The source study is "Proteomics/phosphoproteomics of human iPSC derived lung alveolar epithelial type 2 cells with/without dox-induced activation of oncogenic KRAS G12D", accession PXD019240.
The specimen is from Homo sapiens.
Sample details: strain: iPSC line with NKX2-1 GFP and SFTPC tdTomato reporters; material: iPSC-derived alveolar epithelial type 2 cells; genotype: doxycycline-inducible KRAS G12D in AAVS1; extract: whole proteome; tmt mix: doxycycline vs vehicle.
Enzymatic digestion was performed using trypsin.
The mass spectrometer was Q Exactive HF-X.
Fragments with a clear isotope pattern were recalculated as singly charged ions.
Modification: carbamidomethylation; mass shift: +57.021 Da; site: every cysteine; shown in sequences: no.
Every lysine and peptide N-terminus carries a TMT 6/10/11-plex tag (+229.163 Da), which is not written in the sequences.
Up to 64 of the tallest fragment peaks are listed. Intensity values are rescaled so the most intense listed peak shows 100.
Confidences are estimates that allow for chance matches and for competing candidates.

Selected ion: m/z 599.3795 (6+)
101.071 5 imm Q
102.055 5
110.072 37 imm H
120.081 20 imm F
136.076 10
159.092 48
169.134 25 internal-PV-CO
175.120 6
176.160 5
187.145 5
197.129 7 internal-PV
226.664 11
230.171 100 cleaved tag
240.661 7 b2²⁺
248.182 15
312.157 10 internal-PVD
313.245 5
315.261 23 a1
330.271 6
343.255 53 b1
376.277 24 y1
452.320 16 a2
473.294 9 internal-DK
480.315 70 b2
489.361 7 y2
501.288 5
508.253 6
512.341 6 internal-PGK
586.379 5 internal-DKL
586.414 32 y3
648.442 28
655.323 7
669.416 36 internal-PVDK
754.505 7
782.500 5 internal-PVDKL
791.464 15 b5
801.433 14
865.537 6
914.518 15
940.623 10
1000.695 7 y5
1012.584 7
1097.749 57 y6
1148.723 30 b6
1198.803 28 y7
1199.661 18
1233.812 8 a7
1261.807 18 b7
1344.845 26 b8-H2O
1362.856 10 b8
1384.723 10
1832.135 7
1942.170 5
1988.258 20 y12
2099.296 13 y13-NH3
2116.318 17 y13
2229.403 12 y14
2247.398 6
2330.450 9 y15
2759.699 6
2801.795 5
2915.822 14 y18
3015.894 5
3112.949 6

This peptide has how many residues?
22 residues in total.

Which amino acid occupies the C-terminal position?
Lysine, symbol K.

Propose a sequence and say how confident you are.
{"IHPVDKLTIQGLKDFTPGKPLK": "99%"}

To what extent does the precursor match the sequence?
The expected m/z is 599.3790, making the error +0.9 ppm.